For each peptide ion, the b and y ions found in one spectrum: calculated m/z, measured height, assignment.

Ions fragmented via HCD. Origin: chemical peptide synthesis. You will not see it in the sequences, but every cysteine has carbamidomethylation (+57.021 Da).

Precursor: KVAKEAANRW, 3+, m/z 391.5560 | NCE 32
945.490 9 (y8);
874.453 16 (y7);
746.358 100 (y6);
617.315 93 (y5);
546.278 73 (y4);
522.783 12 (y9^2);
475.241 44 (y3);
473.249 18 (y8^2);
437.730 24 (y7^2);
427.303 4 (b4);
361.198 10 (y2);
299.208 9 (b3);
228.171 3 (b2);
205.097 4 (y1)

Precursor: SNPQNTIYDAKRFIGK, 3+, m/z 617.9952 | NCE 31
1425.785 2 (y12);
1210.694 2 (y10);
1097.610 8 (y9);
934.547 3 (y8);
825.952 100 (y14^2);
819.520 6 (y7);
777.425 17 (y13^2);
748.483 2 (y6);
713.396 36 (y12^2);
656.375 9 (y11^2);
620.388 3 (y5);
605.851 6 (y10^2);
549.309 9 (y9^2);
467.777 2 (y8^2);
410.264 18 (y7^2);
317.218 2 (y3);
299.135 2 (b3);
204.134 8 (y2);
202.082 42 (b2);
147.113 8 (y1)

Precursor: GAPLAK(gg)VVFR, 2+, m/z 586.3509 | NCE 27
1043.636 3 (y8);
946.583 5 (y7);
850.515 1 (b8);
833.499 14 (y6);
762.462 8 (y5);
652.378 1 (b6);
557.840 2 (y9^2);
522.322 100 (y8^2);
520.324 5 (y4);
421.256 3 (y3);
417.253 1 (y6^2);
410.240 2 (b5);
339.203 2 (b4);
322.187 4 (y2);
226.119 3 (b3);
175.119 2 (y1)

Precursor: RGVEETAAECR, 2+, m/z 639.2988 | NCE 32
1121.489 30 (y10);
1103.479 13 (b10);
1064.468 5 (y9);
965.399 7 (y8);
943.448 92 (b9);
836.357 17 (y7);
814.405 25 (b8);
743.368 15 (b7);
707.314 18 (y6);
672.331 6 (b6);
606.266 5 (y5);
571.283 13 (b5);
535.229 2 (y4);
442.241 15 (b4);
407.706 1 (b8^2);
335.150 100 (y2);
313.198 1 (b3);
175.119 19 (y1)

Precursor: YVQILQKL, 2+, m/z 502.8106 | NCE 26
873.519 11 (b7);
841.551 6 (y7);
745.424 8 (b6);
742.482 100 (y6);
617.366 9 (b5);
614.424 47 (y5);
504.282 14 (b4);
501.340 31 (y4);
437.263 15 (b7^2);
421.279 2 (y7^2);
391.198 37 (b3);
388.255 11 (y3);
371.745 8 (y6^2);
263.139 43 (b2);
260.197 28 (y2);
251.173 1 (y4^2);
132.102 15 (y1)

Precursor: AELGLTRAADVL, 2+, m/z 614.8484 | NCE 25
1097.595 33 (b11);
1028.610 51 (y10);
998.527 100 (b10);
915.526 88 (y9);
883.500 29 (b9);
858.504 18 (y8);
812.462 9 (b8);
745.420 51 (y7);
741.425 10 (b7);
644.373 14 (y6);
585.324 3 (b6);
579.330 2 (y11^2);
549.301 33 (b11^2);
514.809 41 (y10^2);
499.767 68 (b10^2);
488.271 2 (y5);
484.277 13 (b5);
442.253 3 (b9^2);
417.234 2 (y4);
406.735 2 (b8^2);
371.193 17 (b4);
346.197 6 (y3);
314.171 23 (b3);
231.170 27 (y2);
201.087 85 (b2);
132.102 23 (y1)

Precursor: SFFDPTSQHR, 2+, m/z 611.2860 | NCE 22
987.464 30 (y8);
840.396 40 (y7);
725.369 100 (y6);
497.203 40 (b4);
494.236 80 (y8^2);
420.702 20 (y7^2);
382.176 10 (b3);
363.188 30 (y6^2);
235.108 60 (b2)

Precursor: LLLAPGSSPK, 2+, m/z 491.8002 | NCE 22
869.509 5 (y9);
756.425 100 (y8);
643.341 37 (y7);
572.304 66 (y6);
435.258 4 (y9^2);
411.297 17 (b4);
378.716 6 (y8^2);
340.259 25 (b3);
286.656 12 (y6^2);
244.166 1 (y2);
227.175 68 (b2)

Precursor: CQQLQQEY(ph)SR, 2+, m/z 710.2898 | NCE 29
1131.483 12 (y8);
1003.424 100 (y7);
890.340 11 (y6);
762.282 24 (y5);
658.298 10 (b5);
634.223 38 (y4);
566.245 7 (y8^2);
530.239 21 (b4);
505.181 11 (y3);
417.155 77 (b3);
289.096 91 (b2);
262.151 10 (y2);
175.119 21 (y1)

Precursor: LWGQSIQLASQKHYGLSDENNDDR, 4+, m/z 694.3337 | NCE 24
1145.538 3 (y20^2);
1134.466 2 (y10);
1045.480 5 (y18^2);
981.451 5 (y17^2);
964.360 4 (y8);
924.909 7 (y16^2);
889.390 6 (y15^2);
887.748 20 (y23^3);
825.721 100 (y22^3);
813.425 3 (b7);
806.714 4 (y21^3);
781.845 1 (y13^2);
764.028 8 (y20^3);
762.301 3 (y6);
735.017 2 (y19^3);
717.798 1 (y12^2);
697.323 2 (y18^3);
685.367 2 (b6);
649.268 2 (y11^2);
633.259 3 (y5);
572.283 2 (b5);
519.216 2 (y4);
485.251 1 (b4);
405.173 1 (y3);
357.192 2 (b3);
300.171 30 (b2);
290.146 7 (y2);
175.119 3 (y1)

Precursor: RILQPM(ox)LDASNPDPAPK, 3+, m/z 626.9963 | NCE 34
1255.646 2 (b11);
1141.603 1 (b10);
1124.558 6 (y11);
1054.571 2 (b9);
1011.474 9 (y10);
983.534 6 (b8);
896.447 9 (y9);
868.507 2 (b7);
825.410 11 (y8);
755.423 15 (b6);
738.378 7 (y7);
734.367 1 (b13^2);
684.827 2 (y13^2);
624.335 27 (y6);
527.789 3 (b9^2);
527.282 2 (y5);
511.335 100 (b4);
492.271 3 (b8^2);
412.255 57 (y4);
383.277 13 (b3);
378.215 7 (b6^2);
369.693 1 (y7^2);
315.203 2 (y3);
312.671 5 (y6^2);
304.698 12 (b5^2);
270.192 3 (b2);
256.171 11 (b4^2);
244.166 35 (y2);
147.113 8 (y1)

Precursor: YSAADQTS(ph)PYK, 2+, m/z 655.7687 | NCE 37
1147.467 22 (y10);
1060.435 29 (y9);
989.398 23 (y8);
675.275 15 (y5);
574.227 18 (y4);
407.229 100 (y3);
322.140 17 (b3);
310.176 27 (y2);
251.103 55 (b2);
147.113 37 (y1)

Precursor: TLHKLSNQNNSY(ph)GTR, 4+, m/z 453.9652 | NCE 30
663.250 24 (y5);
619.318 3 (b11^2);
576.218 78 (y4);
575.802 15 (b10^2);
518.780 16 (b9^2);
461.759 8 (b8^2);
397.730 5 (b7^2);
352.198 12 (b3);
333.188 100 (y3);
332.129 26 (y5^2);
276.167 11 (y2);
215.139 10 (b2);
175.119 21 (y1)